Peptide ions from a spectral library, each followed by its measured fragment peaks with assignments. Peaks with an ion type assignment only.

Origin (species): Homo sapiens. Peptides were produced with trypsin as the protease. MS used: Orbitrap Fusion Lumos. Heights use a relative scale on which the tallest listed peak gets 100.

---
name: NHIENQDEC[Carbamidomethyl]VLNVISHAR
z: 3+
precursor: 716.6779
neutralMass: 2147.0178
mzs: [1239.5137, 1140.4358, 1008.5870, 980.4119, 909.5242, 851.3622, 796.4388, 682.3923, 583.3262, 470.2469, 365.1919, 252.1081, 175.1183]
intensities: [25, 28, 28, 36, 89, 28, 100, 35, 69, 58, 27, 52, 58]
ann: ["b(10)", "b(9)", "y(9)", "b(8)", "y(8)", "b(7)", "y(7)", "y(6)", "y(5)", "y(4)", "b(3)", "b(2)", "y(1)"]
Probability: 99%